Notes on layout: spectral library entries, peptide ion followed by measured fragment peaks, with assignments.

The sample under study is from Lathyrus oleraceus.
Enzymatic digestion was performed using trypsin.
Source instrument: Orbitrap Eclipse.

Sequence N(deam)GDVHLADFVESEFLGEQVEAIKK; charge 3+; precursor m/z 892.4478
1561.69/0.10 b14
1477.79/0.08 y13
1414.62/0.21 b13
1396.61/0.11 b13-H2O
1390.76/0.06 y12
1294.65/0.13
1293.65/0.06
1285.57/0.05 b12
1267.56/0.08 b12-H2O
1261.72/0.20 y11
1198.54/0.20 b11
1147.58/0.14
1146.58/0.08
1145.09/0.07 y20(2+)
1114.65/0.39 y10
1083.60/0.05
1069.50/0.34 b10
1020.02/0.05 y18(2+)
1001.56/1.00 y9
1000.52/0.10
999.51/0.09
983.54/0.05
970.43/0.52 b9
944.54/0.14 y8
886.78/0.05 p-NH3(3+)
886.48/0.07
885.49/0.23
884.49/0.21
823.36/0.20 b8
815.50/0.12 y7
727.37/0.10
708.33/0.13 b7
707.82/0.06 b13(2+)
698.81/0.13 b13-H2O(2+)
687.44/0.10 y6
643.29/0.07 b12(2+)
637.30/0.14 b6
634.29/0.12 b12-H2O(2+)
631.36/0.07 y11(2+)
614.28/0.08
599.77/0.13 b11(2+)
588.37/0.12 y5
557.83/0.06 y10(2+)
535.25/0.09 b10(2+)
524.21/0.12 b5
521.26/0.08
501.29/0.07 y9(2+)
488.28/0.06
485.72/0.05 b9(2+)
471.72/0.05
459.33/0.12 y4
364.15/0.05 internal-SEF
328.11/0.06
300.16/0.05 internal-LAD
288.08/0.06 b3
275.21/0.13 y2
261.16/0.08 internal-FL
233.17/0.12 internal-FL-CO
230.11/0.08
217.08/0.08 internal-ES
199.07/0.06 internal-ES-H2O
147.11/0.07 y1
129.10/0.11 y1-H2O
120.08/0.36 immonium F
Certainty: 0.98

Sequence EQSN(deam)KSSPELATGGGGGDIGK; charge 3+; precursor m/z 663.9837
1101.51/0.06 b10
1085.58/0.06
1083.49/0.10 b10-H2O
988.42/0.14 b9
972.50/0.10
970.41/0.44 b9-H2O
967.40/0.05
953.40/0.08
952.41/0.07
915.43/0.10
889.44/0.35 y11
871.43/0.13 y11-H2O
866.92/0.09 y19(2+)
845.41/0.07
828.40/0.06
818.40/0.66 y10
800.38/0.07 y10-H2O
744.32/0.11 b7-H2O
731.32/0.07
726.31/0.09
717.35/1.00 y9
699.34/0.06 y9-H2O
660.33/0.52 y8
647.38/0.22
646.31/0.06
641.83/0.52
605.80/0.05
603.31/0.15 y7
578.26/0.06 b11-NH3(2+)
570.25/0.06 b5-H2O
564.28/0.08
546.29/0.09 y6
514.23/0.08
502.19/0.09
490.29/0.07
489.27/0.05 y5
486.23/0.05
484.18/0.05
436.22/0.11 y11-H2O(2+)
409.70/0.07 y10(2+)
401.14/0.07
383.13/0.08
362.23/0.05
344.12/0.06
340.19/0.06 internal-PEL
331.16/0.08 internal-SN(deam)K
327.13/0.11 b3-H2O
326.11/0.05
317.22/0.25 y3
277.14/0.06
276.13/0.06
258.11/0.11 b2
244.13/0.08 internal-N(deam)K
241.08/0.06 b2-NH3
240.10/0.26 b2-H2O
227.10/0.10 internal-PE
226.12/0.07
212.10/0.07
204.13/0.23 y2
181.52/0.06
175.12/0.20
147.11/0.09 y1
129.10/0.24 y1-H2O
129.07/0.18
Certainty: 0.95